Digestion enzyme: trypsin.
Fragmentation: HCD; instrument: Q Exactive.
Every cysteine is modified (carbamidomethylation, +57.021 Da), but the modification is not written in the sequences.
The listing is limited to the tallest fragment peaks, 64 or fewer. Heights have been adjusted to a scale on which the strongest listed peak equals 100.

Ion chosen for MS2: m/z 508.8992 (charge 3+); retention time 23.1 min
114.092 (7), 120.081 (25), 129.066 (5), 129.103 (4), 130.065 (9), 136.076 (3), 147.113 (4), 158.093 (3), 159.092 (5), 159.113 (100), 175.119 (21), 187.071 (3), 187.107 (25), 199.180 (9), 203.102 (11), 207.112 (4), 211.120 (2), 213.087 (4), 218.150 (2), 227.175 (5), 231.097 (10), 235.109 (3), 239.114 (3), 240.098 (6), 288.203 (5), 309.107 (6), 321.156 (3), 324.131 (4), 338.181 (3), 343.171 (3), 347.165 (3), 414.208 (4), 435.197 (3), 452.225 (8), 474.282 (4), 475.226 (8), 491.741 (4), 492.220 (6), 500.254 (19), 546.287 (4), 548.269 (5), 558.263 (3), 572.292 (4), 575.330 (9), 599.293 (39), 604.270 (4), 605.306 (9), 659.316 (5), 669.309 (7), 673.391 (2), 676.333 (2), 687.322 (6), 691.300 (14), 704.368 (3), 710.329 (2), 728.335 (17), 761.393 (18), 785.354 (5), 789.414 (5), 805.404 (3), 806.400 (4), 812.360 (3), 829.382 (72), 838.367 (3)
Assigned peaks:
immonium F: 120.081
y1-NH3: 158.093
immonium W: 159.092
y1: 175.119
b3: 343.171
y3: 347.165
b4: 414.208
y4: 475.226
y5: 604.270
b6-H2O: 669.309
b6: 687.322
y6: 691.300
y7: 838.367
Top candidate: RGEAWSFSEQGDR (99%)
Modified residues: none; Formula: C64H93N21O23; Monoisotopic mass: 1523.6753 Da; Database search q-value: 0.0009; Neutral mass: 1523.676 Da